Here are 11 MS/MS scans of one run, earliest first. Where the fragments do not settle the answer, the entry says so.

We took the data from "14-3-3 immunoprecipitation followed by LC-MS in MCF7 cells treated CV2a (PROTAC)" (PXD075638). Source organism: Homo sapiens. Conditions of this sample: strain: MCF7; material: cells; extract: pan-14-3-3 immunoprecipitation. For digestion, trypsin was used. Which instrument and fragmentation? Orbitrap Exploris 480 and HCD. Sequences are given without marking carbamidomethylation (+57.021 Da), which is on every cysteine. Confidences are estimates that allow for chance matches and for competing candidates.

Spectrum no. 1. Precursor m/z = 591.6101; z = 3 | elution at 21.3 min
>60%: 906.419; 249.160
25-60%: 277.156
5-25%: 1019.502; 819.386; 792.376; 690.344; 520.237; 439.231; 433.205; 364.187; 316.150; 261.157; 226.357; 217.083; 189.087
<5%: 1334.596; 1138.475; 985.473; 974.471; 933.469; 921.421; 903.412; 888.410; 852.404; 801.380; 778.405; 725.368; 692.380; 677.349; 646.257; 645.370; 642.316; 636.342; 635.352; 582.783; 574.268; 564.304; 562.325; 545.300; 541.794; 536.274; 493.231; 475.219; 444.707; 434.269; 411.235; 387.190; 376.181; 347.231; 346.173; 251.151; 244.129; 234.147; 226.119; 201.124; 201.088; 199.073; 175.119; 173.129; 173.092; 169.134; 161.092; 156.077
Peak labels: y2+ +SK (234.147), y3+ +L (347.231), y4+ +S (434.269), y5+ +Q (562.325), y6+ +D (677.349), y7+ +D (792.376), y8+ +E (921.421), y10+ +GC (1138.475), y12+ +PV (1334.596), b2+ +ST (189.087), b4+ +LH (439.231), b6+ +PV (635.352), b7+ +G (692.380), b8+ +C (852.404), y5-NH3+ (545.300), y8-H2O+ (903.412), a2+ (161.092), a4+ (411.235)
First choice: STLHPVGCEDDQSLSK (confidence 0.90)
Likely co-fragmented peptide: YLSEVASGDNK/2 at m/z 591.79, with y2+ (261.157), b2+ (277.156), b3+ (364.187), y4+ (433.205), b4+ (493.231), y5+ (520.237), y7+ (690.344), y8+ (819.386), y9+ (906.419), y10+ (1019.502)

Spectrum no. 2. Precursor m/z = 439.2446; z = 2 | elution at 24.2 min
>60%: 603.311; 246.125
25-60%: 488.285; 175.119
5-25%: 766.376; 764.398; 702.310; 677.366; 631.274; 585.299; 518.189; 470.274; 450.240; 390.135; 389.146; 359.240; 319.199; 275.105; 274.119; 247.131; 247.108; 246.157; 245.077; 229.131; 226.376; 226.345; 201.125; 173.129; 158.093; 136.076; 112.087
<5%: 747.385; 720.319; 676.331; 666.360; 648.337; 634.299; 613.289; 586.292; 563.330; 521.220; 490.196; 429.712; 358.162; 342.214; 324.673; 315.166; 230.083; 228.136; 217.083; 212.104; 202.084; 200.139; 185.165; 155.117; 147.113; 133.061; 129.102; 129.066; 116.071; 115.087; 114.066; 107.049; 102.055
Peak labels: y1+ +K (147.113), y3+ +TA (319.199), y4+ +M (450.240), y5+ +L (563.330), y6+ +N (677.366), y7+ +S (764.398), b2+ +LS (201.125), b3+ +N (315.166), y1-H2O+ (129.102), y2-H2O+ (200.139), y7-NH3+ (747.385), a2+ (173.129)
First choice: LSNLMTAK (confidence 0.90)

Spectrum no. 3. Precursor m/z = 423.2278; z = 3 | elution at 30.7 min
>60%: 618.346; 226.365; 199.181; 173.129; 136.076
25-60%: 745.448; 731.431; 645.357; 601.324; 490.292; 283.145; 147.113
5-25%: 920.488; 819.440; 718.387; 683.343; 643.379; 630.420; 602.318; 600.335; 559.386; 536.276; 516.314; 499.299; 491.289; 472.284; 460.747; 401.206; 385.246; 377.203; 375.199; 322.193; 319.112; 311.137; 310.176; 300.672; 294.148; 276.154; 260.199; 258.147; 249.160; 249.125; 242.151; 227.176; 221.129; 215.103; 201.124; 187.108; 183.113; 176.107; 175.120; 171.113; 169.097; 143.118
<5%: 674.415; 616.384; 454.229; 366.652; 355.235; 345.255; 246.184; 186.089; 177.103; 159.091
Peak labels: y1+ +K (147.113), y2+ +I (260.199), y6+ (718.387), y7+ +T (819.440), y8+ +T (920.488), y8++ (460.747), b2+ +FT (249.125), a2+ (221.129), Y immonium (136.076)
First choice: FTVTTGHYTIK (confidence 0.90)

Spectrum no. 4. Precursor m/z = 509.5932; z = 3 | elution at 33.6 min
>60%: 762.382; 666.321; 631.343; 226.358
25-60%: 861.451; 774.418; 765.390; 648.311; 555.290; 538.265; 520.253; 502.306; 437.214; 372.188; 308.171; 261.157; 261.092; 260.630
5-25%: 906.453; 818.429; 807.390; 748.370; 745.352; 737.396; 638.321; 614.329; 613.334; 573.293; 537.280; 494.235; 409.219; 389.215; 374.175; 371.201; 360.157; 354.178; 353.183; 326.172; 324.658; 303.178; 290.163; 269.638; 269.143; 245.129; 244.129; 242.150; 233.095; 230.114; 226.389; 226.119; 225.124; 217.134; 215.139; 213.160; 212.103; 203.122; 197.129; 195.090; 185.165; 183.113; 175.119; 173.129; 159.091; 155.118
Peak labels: y2+ +NK (261.157), y3+ +Q (389.215), y4+ +L (502.306), y5+ +E (631.343), y6+ +M (762.382), y7+ +V (861.451), b2+ +HG (195.090), b3+ +L (308.171), b4+ +E (437.214), b5+ +T (538.265), b5++ (269.638), b6+ +Q (666.321), b7+ +V (765.390), y2-NH3+ (244.129), y3-NH3+ (372.188), y5-H2O+ (613.334), y6-NH3+ (745.352), b3-H2O+ (290.163), b5-H2O+ (520.253), b5-H2O++ (260.630), b6-H2O+ (648.311), b6-H2O++ (324.658), b7-NH3+ (748.370), a4+ (409.219), a7+ (737.396), int(TQ-H2O) (212.103), int(TQ) (230.114), int(ME-CO) (233.095), int(LQ) (242.150), int(ME) (261.092), int(VME) (360.157), int(MEL) (374.175)
First choice: HGLETQVMELQNK (confidence 0.99)

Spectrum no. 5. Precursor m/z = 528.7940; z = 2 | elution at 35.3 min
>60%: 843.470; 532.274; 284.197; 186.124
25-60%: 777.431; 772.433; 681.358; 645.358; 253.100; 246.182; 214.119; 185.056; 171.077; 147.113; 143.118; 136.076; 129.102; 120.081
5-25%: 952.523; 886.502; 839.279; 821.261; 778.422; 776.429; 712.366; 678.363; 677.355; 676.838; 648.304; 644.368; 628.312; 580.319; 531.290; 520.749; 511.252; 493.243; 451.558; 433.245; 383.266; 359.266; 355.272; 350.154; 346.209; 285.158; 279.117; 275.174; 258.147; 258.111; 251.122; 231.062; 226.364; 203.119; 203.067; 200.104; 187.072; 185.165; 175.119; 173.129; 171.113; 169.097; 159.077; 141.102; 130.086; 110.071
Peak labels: y1+ +R (175.119), y4+ +INE (531.290), y5+ +L (644.368), y6+ +Q (772.433), y7+ +A (843.470), b2+ +NV (214.119), b3+ +A (285.158), a2+ (186.124)
First choice: NVAQLINER (confidence 0.98)

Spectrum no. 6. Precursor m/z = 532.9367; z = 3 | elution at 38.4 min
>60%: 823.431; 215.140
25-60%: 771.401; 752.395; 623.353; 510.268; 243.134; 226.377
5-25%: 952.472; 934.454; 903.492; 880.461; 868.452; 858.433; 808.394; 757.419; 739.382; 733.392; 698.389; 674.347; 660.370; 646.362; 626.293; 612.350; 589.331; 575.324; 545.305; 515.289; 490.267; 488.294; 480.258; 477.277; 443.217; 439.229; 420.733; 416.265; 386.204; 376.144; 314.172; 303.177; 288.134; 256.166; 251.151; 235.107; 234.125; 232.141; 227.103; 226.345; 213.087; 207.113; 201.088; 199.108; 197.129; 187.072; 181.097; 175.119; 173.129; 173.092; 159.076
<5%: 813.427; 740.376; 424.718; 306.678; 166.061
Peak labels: y1+ +R (175.119), y2+ +Q (303.177), y3+ +I (416.265), y4+ +E (545.305), y5+ +E (674.347), y6+ +P (771.401), y6++ (386.204), y7+ +S (858.433), b2+ +LH (251.151), b5+ +PDY (626.293), b6+ +L (739.382), b7-H2O+ (808.394)
First choice: LHPDYLSPEEIQR (confidence 0.90)
Likely co-fragmented peptide: LEAEIATYR/2 at m/z 533.28, with b2+ (243.134), b3+ (314.172), y3+ (439.229), b4+ (443.217), y4+ (510.268), y5+ (623.353), y6+ (752.395), y7+ (823.431), y8+ (952.472)

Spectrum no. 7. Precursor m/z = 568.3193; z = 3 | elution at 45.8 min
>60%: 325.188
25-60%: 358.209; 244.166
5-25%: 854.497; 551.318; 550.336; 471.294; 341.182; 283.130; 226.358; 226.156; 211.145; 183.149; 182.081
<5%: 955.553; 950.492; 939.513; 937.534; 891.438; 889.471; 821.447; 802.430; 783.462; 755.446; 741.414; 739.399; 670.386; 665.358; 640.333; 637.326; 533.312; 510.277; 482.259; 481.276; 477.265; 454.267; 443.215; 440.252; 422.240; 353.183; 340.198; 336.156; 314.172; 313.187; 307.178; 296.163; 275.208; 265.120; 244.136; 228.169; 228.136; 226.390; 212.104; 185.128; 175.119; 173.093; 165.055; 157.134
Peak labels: y2+ +KK (275.208), y4+ +SD (477.265), y5+ +Y (640.333), y6+ +V (739.399), y8+ +SL (939.513), y16++ (802.430), b8+ (665.358), a3+ (226.156)
First choice: VPGGSPLGVSLVYSDKK (confidence 0.90)

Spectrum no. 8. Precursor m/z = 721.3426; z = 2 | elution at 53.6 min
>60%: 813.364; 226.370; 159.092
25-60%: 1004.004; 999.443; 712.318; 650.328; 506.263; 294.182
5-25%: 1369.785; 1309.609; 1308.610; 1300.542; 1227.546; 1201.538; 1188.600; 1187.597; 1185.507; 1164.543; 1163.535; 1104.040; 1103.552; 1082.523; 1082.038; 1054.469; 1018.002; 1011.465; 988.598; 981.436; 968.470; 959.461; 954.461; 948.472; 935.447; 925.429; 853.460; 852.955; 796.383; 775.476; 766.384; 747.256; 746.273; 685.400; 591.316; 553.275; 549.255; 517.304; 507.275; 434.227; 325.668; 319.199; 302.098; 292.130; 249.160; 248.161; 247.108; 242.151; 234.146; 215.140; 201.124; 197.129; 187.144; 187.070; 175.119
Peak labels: y2+ +FK (294.182), y4+ +PD (506.263), y6+ +M[Oxidation]I (766.384), y8+ +NM (1011.465), y10+ +SE (1227.546), b2+ +LT (215.140), b2-H2O+ (197.129), a2+ (187.144)
First choice: LTSENMM[Oxidation]IPDFK (confidence 0.85); alternatively anything else (confidence 0.15)

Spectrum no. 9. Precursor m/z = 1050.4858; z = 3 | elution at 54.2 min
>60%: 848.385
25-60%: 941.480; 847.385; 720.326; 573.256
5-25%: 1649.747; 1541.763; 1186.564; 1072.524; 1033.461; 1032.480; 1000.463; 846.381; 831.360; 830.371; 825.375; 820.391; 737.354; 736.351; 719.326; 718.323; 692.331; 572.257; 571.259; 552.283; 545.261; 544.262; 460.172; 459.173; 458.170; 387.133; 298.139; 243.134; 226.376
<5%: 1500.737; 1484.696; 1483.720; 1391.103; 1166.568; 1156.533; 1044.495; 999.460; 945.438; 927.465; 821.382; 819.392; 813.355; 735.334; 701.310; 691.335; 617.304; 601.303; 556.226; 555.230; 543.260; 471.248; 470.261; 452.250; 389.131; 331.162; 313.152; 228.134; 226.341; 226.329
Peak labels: y7+ (821.382), y15+ (1649.747), y15++ (825.375), y21++ (1166.568), b13+ (1500.737), y13-H2O++ (719.326), b13-NH3+ (1483.720), b21-NH3++ (1156.533), prec-H2O+++ (1044.495)
First choice: QLEGTECPLHVVHPPTGEEFALGCGVCR (confidence 0.60); alternatively anything else (confidence 0.40)

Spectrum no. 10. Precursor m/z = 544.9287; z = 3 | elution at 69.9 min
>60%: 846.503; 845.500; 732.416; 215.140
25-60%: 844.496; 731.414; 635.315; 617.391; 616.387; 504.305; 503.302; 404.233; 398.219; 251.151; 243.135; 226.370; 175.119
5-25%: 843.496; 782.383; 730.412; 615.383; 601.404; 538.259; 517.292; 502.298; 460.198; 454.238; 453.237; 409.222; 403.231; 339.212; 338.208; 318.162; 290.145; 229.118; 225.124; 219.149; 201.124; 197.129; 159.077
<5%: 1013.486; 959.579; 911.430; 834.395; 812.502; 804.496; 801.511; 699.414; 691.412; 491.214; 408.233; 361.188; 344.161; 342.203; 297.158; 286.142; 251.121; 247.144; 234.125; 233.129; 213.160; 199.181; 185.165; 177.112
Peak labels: y1+ +R (175.119), y3+ +FS (409.222), y4+ +E (538.259), y5+ +P (635.315), y5++ (318.162), y6+ +F (782.383), y7+ +E (911.430), b2+ +VF (247.144), b3+ +N (361.188), b3-NH3+ (344.161), a2+ (219.149)
First choice: VFNPYTEFPEFSR (confidence 0.90)

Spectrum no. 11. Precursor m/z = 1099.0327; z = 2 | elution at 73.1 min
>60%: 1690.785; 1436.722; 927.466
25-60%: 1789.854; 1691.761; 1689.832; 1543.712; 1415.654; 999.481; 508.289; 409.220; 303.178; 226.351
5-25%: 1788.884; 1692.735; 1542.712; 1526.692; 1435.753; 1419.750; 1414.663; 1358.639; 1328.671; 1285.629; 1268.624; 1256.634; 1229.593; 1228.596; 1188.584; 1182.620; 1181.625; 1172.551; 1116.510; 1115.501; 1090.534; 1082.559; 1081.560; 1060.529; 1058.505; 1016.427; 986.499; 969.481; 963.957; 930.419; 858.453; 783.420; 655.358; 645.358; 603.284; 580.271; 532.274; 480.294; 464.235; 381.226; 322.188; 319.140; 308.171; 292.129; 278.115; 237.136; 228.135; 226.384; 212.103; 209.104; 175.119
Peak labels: y1+ +R (175.119), y2+ +F (322.188), y4+ +EE (580.271), y8+ (1016.427), y9+ +V (1115.501), y10+ +L (1228.596), y12+ +GE (1414.663), y13+ +Q (1542.712), b4+ (409.220), b5+ +V (508.289), b6+ +F (655.358), b7+ +Q (783.420), b9+ +GE (969.481), b10+ +L (1082.559), b11+ +V (1181.625), a4+ (381.226), a5+ (480.294), int(AHV) (308.171), y9+ isotope (1116.510), y10+ isotope (1229.593)
First choice: SLAHVFQGELVSSFDEEFR (confidence 0.99)